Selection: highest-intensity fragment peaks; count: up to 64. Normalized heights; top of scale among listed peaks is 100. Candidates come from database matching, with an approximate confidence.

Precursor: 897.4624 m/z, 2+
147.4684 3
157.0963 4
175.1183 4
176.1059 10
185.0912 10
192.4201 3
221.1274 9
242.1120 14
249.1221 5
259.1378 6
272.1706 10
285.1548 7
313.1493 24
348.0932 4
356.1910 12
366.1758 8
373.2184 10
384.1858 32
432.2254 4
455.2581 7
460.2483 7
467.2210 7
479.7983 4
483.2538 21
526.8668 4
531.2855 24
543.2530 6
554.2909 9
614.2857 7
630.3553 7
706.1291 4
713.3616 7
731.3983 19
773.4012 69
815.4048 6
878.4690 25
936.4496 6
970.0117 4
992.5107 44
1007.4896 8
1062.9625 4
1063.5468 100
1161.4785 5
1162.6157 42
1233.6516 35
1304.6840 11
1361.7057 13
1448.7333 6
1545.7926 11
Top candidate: FTPSGAAVANFTVASTPR
Reliability: very high, 99%
Other possibilities: none close
PTMs: none | Theoretical neutral mass: 1792.9108 Da | Share of listed intensity explained: 86% | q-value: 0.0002 | Protein: Single-stranded DNA-binding protein (ssb, Q9AFI5) | Location: 21-38 | Organism: Mycolicibacterium smegmatis
Annotation: 157.0963: internal PS-CO, 175.1183: y(1), 185.0912: internal PS, 221.1274: a(2), 242.1120: internal PSG, 249.1221: b(2), 272.1706: y(2), 285.1548: internal VAN, 313.1493: internal PSGA, 356.1910: y(3)-NH3, 373.2184: y(3), 384.1858: internal PSGAA, 460.2483: y(4), 483.2538: internal PSGAAV, 531.2855: y(5), 543.2530: b(6)-H2O, 614.2857: b(7)-H2O, 630.3553: y(6), 713.3616: b(8)-H2O, 731.3983: y(7), 773.4012: y(16)(2+), 815.4048: y(17)-NH3(2+), 878.4690: y(8), 992.5107: y(9), 1063.5468: y(10), 1162.6157: y(11), 1233.6516: y(12), 1304.6840: y(13), 1361.7057: y(14), 1448.7333: y(15), 1545.7926: y(16)

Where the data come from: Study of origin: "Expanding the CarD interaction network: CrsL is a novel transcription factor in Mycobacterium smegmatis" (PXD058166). Origin (species): Mycolicibacterium smegmatis. Sample details: material: cells; genotype: CarD-FLAG; treatment: anhydrotetracycline induction; dose: 1 ng/mL anhydrotetracycline; time: stationary phase (24 h); medium: Middlebrook 7H9 with 0.2% glycerol and 0.05% Tween 80; extract: anti-FLAG immunoprecipitation eluate. The peptides come from proteins digested with trypsin. Tandem mass spectra were obtained on Orbitrap Fusion Lumos by means of HCD fragmentation.